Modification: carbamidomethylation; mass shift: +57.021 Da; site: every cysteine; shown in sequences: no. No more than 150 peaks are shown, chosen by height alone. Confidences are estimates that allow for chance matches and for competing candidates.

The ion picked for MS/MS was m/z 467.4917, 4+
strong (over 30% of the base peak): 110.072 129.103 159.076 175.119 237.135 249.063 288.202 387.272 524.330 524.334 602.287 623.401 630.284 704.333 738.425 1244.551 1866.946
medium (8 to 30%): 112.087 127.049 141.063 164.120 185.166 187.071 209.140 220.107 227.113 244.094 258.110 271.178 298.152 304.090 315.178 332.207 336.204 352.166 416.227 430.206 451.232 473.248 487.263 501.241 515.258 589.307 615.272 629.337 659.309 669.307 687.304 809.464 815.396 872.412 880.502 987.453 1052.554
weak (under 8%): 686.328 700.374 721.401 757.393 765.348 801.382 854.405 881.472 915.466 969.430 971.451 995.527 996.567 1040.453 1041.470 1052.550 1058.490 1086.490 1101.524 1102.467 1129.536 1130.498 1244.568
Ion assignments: imm. H at 110.07 | imm. R-NH3 at 112.09 | a2 at 159.08 | y1 at 175.12 | b2 at 187.07 | VH-CO internal at 209.14 | VH internal at 237.14 | GDA internal at 244.09 | AEG internal at 258.11 | y2-NH3 at 271.18 | y2 at 288.20 | ASR internal at 315.18 | VHV internal at 336.20 | y3 at 387.27 | b4 at 430.21 | DVHV internal at 451.23 | a5 at 473.25 | b5 at 501.24 | y4 at 524.33 | a6 at 602.29 | y5 at 623.40 | b6 at 630.28 | a7 at 659.31 | b7 at 687.30 | y6-NH3 at 721.40 | y6 at 738.43 | y7 at 809.46 | b8 at 815.40 | b9-H2O at 854.41 | b9 at 872.41 | y8 at 880.50 | b10-H2O at 969.43 | b10 at 987.45 | y9 at 995.53 | b11-NH3 at 1041.47 | y10 at 1052.55 | b11 at 1058.49 | a12 at 1101.52 | b12 at 1129.54 | b13 at 1244.55 | precursor at 1866.95
Assignment: DASRAEGKGDAADVHVLR 99%
Modifications: none
Formula: C76H127N27O28
Precursor error: +1.8 ppm
Explained intensity: 70%
Cleavages seen: 15 of 17
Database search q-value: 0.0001
Observed mass: 1865.938 Da
Order not fixed by the main ion series: D1-A2, S3-R4

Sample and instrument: Recorded for this sample: organism: Hordeum vulgare; strain: Golden Promise; material: embryo; extract: phosphopeptide enrichment (HAMMOC, titania). The proteins had been digested by trypsin. The experiment used TripleTOF 5600 as its mass spectrometer.